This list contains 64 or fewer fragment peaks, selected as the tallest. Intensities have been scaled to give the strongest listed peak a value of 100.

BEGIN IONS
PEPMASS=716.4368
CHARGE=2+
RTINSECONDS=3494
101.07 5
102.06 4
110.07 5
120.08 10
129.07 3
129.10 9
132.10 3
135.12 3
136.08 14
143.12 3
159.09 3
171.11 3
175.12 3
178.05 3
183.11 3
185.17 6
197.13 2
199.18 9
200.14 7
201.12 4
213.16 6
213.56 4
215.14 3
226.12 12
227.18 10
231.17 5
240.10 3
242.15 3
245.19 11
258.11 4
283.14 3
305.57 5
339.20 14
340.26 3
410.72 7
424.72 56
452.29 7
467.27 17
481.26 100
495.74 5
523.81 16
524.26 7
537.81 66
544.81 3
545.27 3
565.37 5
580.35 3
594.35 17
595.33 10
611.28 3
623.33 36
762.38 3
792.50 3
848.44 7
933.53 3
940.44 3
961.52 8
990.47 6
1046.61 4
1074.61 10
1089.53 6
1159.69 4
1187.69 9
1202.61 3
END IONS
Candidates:
1. TREHVPQLLLLL (0.99)
Modifications: none | Chemical formula: C66H114N18O17 | Mass error: -1.3 ppm | Bond coverage: 7 of 11 | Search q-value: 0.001 | Protein: Collagen alpha-3(VI) chain (Col6a3, E9PWQ3) | Residues: 738-749 | Peptide ends: one end was not made by the enzyme
Labelled peaks: 132.10 y1+, 245.19 y2+, 524.26 b4+, 623.33 b5+, 848.44 b7+, 424.72 b7++, 961.52 b8+, 481.26 b8++, 1074.61 b9+, 537.81 b9++, 1187.69 b10+, 594.35 b10++, 227.18 y2-H2O+, 340.26 y3-H2O+, 595.33 a5+, 933.53 a8+, 1046.61 a9+, 1159.69 a10+, 197.13 internal VP, 226.12 internal PQ, 242.15 internal QL, 339.20 internal PQL, 452.29 internal PQLL, 565.37 internal PQLLL, 101.07 imm Q, 102.06 imm E, 110.07 imm H

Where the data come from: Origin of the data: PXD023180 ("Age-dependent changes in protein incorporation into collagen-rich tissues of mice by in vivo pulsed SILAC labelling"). Sample origin: Mus musculus. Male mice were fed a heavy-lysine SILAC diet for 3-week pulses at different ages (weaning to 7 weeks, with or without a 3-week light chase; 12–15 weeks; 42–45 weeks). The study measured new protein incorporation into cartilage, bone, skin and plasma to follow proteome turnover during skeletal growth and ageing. The sample: treatment: pulsed SILAC heavy lysine diet. Protease: trypsin. The fragmentation method was HCD.